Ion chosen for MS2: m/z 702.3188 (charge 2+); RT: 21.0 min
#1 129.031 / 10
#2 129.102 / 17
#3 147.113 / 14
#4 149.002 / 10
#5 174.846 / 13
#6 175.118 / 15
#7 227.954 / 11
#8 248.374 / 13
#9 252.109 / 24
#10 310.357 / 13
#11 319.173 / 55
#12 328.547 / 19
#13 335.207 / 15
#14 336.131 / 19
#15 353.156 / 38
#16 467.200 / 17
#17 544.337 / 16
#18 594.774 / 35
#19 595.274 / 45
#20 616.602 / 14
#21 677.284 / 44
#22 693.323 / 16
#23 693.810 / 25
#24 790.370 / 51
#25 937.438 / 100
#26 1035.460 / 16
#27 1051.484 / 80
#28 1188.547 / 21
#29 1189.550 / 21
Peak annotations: y1+ (175.118), y3+ (319.173), y6+ (677.284), y7+ (790.370), y8+ (937.438), y9+ (1051.484), y10+ (1188.547), y10++ (594.774), b3+ (353.156), b4+ (467.200), b3-NH3+ (336.131), precursor-NH3++ (693.810), internal NH (252.109), y10++ M+1 (595.274), y10+ M+1 (1189.550)
Peptide: TNHNFINEDGSR [near certain, 99%]
Mass error: +0.4 ppm
Intensity explained: 75%
Bond coverage: 7 of 11
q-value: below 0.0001
Protein: Mannonate dehydratase (uxuA, A5FIE4)
Residues: 113-124
Residues the ladder does not order: T1-N2, N7-D9, G10-S11

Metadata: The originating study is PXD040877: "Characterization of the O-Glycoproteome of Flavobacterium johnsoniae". The sample is from Flavobacterium johnsoniae UW101. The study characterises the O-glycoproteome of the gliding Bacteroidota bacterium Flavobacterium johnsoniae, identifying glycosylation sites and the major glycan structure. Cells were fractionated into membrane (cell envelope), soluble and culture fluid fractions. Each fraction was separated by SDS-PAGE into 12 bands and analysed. Conditions of this sample: strain: UW101; extract: SDS-PAGE gel bands, trypsin digest. The digest was prepared with trypsin. What were the spectra measured on? Orbitrap Fusion Lumos.